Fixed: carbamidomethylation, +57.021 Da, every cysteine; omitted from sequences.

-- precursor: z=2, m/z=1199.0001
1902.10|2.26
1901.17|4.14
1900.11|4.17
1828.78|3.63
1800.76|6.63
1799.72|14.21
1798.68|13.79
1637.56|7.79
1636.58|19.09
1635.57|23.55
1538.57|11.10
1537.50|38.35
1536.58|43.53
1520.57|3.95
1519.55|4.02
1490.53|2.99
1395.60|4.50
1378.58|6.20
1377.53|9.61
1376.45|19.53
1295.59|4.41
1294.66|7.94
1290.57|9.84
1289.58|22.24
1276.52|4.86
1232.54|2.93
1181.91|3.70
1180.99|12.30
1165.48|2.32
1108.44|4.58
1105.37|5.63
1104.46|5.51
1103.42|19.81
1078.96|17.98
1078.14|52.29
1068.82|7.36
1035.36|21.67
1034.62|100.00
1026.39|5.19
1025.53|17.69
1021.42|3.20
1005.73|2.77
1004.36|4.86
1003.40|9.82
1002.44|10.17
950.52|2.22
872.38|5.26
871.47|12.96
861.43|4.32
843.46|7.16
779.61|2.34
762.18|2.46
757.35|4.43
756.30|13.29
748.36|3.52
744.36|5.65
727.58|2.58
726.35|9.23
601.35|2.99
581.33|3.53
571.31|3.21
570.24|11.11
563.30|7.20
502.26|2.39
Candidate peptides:
  EISPATYVCSGETMDGEMYEK: confident
PTMs: only the fixed ones
Chemical formula: C100H153N23O39S3
Error: -0.1 ppm
Explained intensity: 75%
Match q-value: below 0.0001
Fragment matches:
570.24	y4
581.33	b6-H2O
744.36	b7-H2O
756.30	y6
757.35	y6 M+1
843.46	b8-H2O
861.43	b8
871.47	y7
872.38	y7 M+1
950.52	y16++
1002.44	y8
1021.42	b9
1025.53	y18-H2O++
1034.62	y18++
1078.14	y19++
1103.42	y9
1104.46	y9 M+1
1108.44	b10
1165.48	b11
1232.54	y10
1276.52	b12-H2O
1289.58	y11
1290.57	y11 M+1
1294.66	b12
1295.59	b12 M+1
1376.45	y12
1377.53	y12 M+1
1395.60	b13
1519.55	y13-NH3
1520.57	y13-NH3 M+1
1536.58	y13
1537.50	y13 M+1
1635.57	y14
1636.58	y14 M+1
1798.68	y15
1799.72	y15 M+1

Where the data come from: The biological material was derived from Magallana gigas. The sample: material: gill mitochondria; extract: phosphoprotein-enriched mitochondrial proteins. Protein digestion was performed with trypsin. Fragment tolerance: 0.5 m/z.